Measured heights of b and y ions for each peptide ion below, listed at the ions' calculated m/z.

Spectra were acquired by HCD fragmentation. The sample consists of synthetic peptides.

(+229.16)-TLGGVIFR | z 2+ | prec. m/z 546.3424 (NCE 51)
{"mz": 175.119, "int": 67} (y(1))
{"mz": 322.187, "int": 10} (y(2))
{"mz": 331.218, "int": 32} (b(1))
{"mz": 435.271, "int": 4} (y(3))
{"mz": 444.302, "int": 12} (b(2))
{"mz": 501.323, "int": 33} (b(3))
{"mz": 534.340, "int": 2} (y(4))
{"mz": 558.345, "int": 100} (b(4))
{"mz": 591.361, "int": 2} (y(5))
{"mz": 648.383, "int": 7} (y(6))
{"mz": 657.413, "int": 19} (b(5))
{"mz": 761.467, "int": 4} (y(7))

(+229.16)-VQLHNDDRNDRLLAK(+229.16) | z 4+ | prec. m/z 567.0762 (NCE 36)
{"mz": 329.239, "int": 10} (b(1))
{"mz": 354.224, "int": 10} (b(4) 2+)
{"mz": 376.276, "int": 57} (y(1))
{"mz": 405.589, "int": 30} (y(8) 3+)
{"mz": 411.245, "int": 7} (b(5) 2+)
{"mz": 415.295, "int": 33} (y(5) 2+)
{"mz": 443.932, "int": 100} (y(9) 3+)
{"mz": 447.313, "int": 30} (y(2))
{"mz": 457.297, "int": 20} (b(2))
{"mz": 468.759, "int": 3} (b(6) 2+)
{"mz": 520.288, "int": 3} (y(11) 3+)
{"mz": 526.272, "int": 13} (b(7) 2+)
{"mz": 529.830, "int": 7} (y(7) 2+)
{"mz": 531.608, "int": 10} (b(11) 3+)
{"mz": 560.397, "int": 13} (y(3))
{"mz": 565.974, "int": 7} (y(12) 3+)
{"mz": 570.381, "int": 27} (b(3))
{"mz": 606.997, "int": 3} (b(13) 3+)
{"mz": 607.880, "int": 7} (y(8) 2+)
{"mz": 630.676, "int": 7} (b(14) 3+)
{"mz": 646.355, "int": 7} (y(14) 3+)
{"mz": 673.481, "int": 10} (y(4))
{"mz": 707.440, "int": 3} (b(4))
{"mz": 718.858, "int": 20} (b(10) 2+)
{"mz": 936.510, "int": 17} (b(6))

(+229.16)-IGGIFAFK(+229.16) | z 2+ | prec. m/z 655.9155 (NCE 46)
{"mz": 343.254, "int": 37} (b(1))
{"mz": 376.276, "int": 54} (y(1))
{"mz": 400.276, "int": 30} (b(2))
{"mz": 457.297, "int": 100} (b(3))
{"mz": 523.344, "int": 43} (y(2))
{"mz": 570.381, "int": 62} (b(4))
{"mz": 594.381, "int": 32} (y(3))
{"mz": 717.450, "int": 52} (b(5))
{"mz": 741.450, "int": 28} (y(4))
{"mz": 788.487, "int": 20} (b(6))
{"mz": 854.534, "int": 2} (y(5))
{"mz": 911.555, "int": 4} (y(6))
{"mz": 935.555, "int": 4} (b(7))
{"mz": 968.577, "int": 15} (y(7))

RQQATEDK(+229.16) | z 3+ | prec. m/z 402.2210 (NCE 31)
{"mz": 207.116, "int": 26} (b(3) 2+)
{"mz": 246.155, "int": 10} (y(2) 2+)
{"mz": 285.167, "int": 34} (b(2))
{"mz": 293.159, "int": 7} (b(5) 2+)
{"mz": 376.276, "int": 94} (y(1))
{"mz": 413.226, "int": 80} (b(3))
{"mz": 484.263, "int": 50} (b(4))
{"mz": 491.303, "int": 100} (y(2))
{"mz": 585.310, "int": 18} (b(5))
{"mz": 620.345, "int": 64} (y(3))
{"mz": 714.353, "int": 5} (b(6))
{"mz": 721.393, "int": 17} (y(4))

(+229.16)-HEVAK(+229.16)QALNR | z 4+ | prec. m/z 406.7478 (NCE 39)
{"mz": 175.119, "int": 41} (y(1))
{"mz": 184.118, "int": 22} (b(1) 2+)
{"mz": 248.639, "int": 37} (b(2) 2+)
{"mz": 289.162, "int": 15} (y(2))
{"mz": 298.174, "int": 18} (b(3) 2+)
{"mz": 333.692, "int": 7} (b(4) 2+)
{"mz": 341.883, "int": 6} (b(5) 3+)
{"mz": 367.229, "int": 100} (b(1))
{"mz": 384.569, "int": 2} (b(6) 3+)
{"mz": 473.283, "int": 27} (y(4))
{"mz": 479.803, "int": 35} (y(6) 2+)
{"mz": 496.272, "int": 82} (b(2))
{"mz": 512.321, "int": 25} (b(5) 2+)
{"mz": 515.322, "int": 65} (y(7) 2+)
{"mz": 564.856, "int": 11} (y(8) 2+)
{"mz": 576.351, "int": 4} (b(6) 2+)
{"mz": 595.340, "int": 9} (b(3))
{"mz": 601.342, "int": 17} (y(5))
{"mz": 611.869, "int": 2} (b(7) 2+)
{"mz": 629.377, "int": 4} (y(9) 2+)
{"mz": 666.377, "int": 4} (b(4))

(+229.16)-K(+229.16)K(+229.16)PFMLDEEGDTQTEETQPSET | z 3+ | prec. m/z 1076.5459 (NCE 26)
{"mz": 249.108, "int": 4} (y(2))
{"mz": 336.140, "int": 3} (y(3))
{"mz": 433.193, "int": 100} (y(4))
{"mz": 472.847, "int": 2} (b(2) 2+)
{"mz": 561.251, "int": 5} (y(5))
{"mz": 662.299, "int": 2} (y(6))
{"mz": 774.483, "int": 10} (b(7) 2+)
{"mz": 839.004, "int": 2} (b(8) 2+)
{"mz": 903.526, "int": 7} (b(9) 2+)
{"mz": 944.686, "int": 2} (b(2))
{"mz": 989.550, "int": 15} (b(11) 2+)
{"mz": 1040.074, "int": 6} (b(12) 2+)
{"mz": 1104.103, "int": 13} (b(13) 2+)
{"mz": 1154.627, "int": 8} (b(14) 2+)
{"mz": 1219.148, "int": 16} (b(15) 2+)
{"mz": 1283.669, "int": 26} (b(16) 2+)
{"mz": 1334.193, "int": 22} (b(17) 2+)
{"mz": 1398.222, "int": 94} (b(18) 2+)

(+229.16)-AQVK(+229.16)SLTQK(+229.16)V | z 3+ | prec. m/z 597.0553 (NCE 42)
{"mz": 301.207, "int": 30} (b(1))
{"mz": 429.266, "int": 44} (b(2))
{"mz": 443.300, "int": 17} (b(4) 2+)
{"mz": 475.344, "int": 15} (y(2))
{"mz": 486.816, "int": 25} (b(5) 2+)
{"mz": 528.334, "int": 20} (b(3))
{"mz": 543.358, "int": 15} (b(6) 2+)
{"mz": 593.882, "int": 13} (b(7) 2+)
{"mz": 603.403, "int": 18} (y(3))
{"mz": 631.416, "int": 11} (y(7) 2+)
{"mz": 657.911, "int": 17} (b(8) 2+)
{"mz": 680.950, "int": 15} (y(8) 2+)
{"mz": 704.450, "int": 27} (y(4))
{"mz": 744.979, "int": 8} (y(9) 2+)
{"mz": 817.534, "int": 100} (y(5))
{"mz": 885.592, "int": 4} (b(4))
{"mz": 904.567, "int": 22} (y(6))
{"mz": 972.624, "int": 5} (b(5))
{"mz": 1314.815, "int": 4} (b(8))

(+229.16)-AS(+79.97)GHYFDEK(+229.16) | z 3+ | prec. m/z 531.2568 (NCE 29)
{"mz": 301.207, "int": 2} (b(1))
{"mz": 331.647, "int": 87} (b(4) 2+)
{"mz": 376.276, "int": 31} (y(1))
{"mz": 384.210, "int": 5} (y(4) 2+)
{"mz": 413.178, "int": 56} (b(5) 2+)
{"mz": 465.742, "int": 13} (y(5) 2+)
{"mz": 468.206, "int": 4} (b(2))
{"mz": 486.713, "int": 20} (b(6) 2+)
{"mz": 505.318, "int": 55} (y(2))
{"mz": 534.272, "int": 3} (y(6) 2+)
{"mz": 544.226, "int": 29} (b(7) 2+)
{"mz": 562.782, "int": 9} (y(7) 2+)
{"mz": 608.747, "int": 6} (b(8) 2+)
{"mz": 620.345, "int": 100} (y(3))
{"mz": 662.286, "int": 32} (b(4))
{"mz": 767.414, "int": 84} (y(4))
{"mz": 825.349, "int": 2} (b(5))
{"mz": 930.477, "int": 23} (y(5))

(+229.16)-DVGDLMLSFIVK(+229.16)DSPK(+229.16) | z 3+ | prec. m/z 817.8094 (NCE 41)
{"mz": 345.197, "int": 64} (b(1))
{"mz": 376.276, "int": 53} (y(1))
{"mz": 444.266, "int": 14} (b(2))
{"mz": 473.328, "int": 55} (y(2))
{"mz": 501.287, "int": 10} (b(3))
{"mz": 516.826, "int": 9} (y(5) 2+)
{"mz": 560.361, "int": 68} (y(3))
{"mz": 566.361, "int": 12} (y(6) 2+)
{"mz": 616.314, "int": 100} (b(4))
{"mz": 622.903, "int": 7} (y(7) 2+)
{"mz": 675.387, "int": 20} (y(4))
{"mz": 696.437, "int": 4} (y(8) 2+)
{"mz": 729.398, "int": 57} (b(5))
{"mz": 739.953, "int": 8} (y(9) 2+)
{"mz": 796.495, "int": 6} (y(10) 2+)
{"mz": 860.439, "int": 50} (b(6))
{"mz": 889.020, "int": 5} (b(12) 2+)
{"mz": 918.557, "int": 5} (y(12) 2+)
{"mz": 946.534, "int": 20} (b(13) 2+)
{"mz": 973.523, "int": 26} (b(7))
{"mz": 1004.581, "int": 4} (y(14) 2+)
{"mz": 1032.645, "int": 20} (y(5))
{"mz": 1060.555, "int": 25} (b(8))
{"mz": 1131.714, "int": 16} (y(6))
{"mz": 1207.623, "int": 9} (b(9))
{"mz": 1244.798, "int": 4} (y(7))
{"mz": 1320.707, "int": 13} (b(10))
{"mz": 1419.776, "int": 4} (b(11))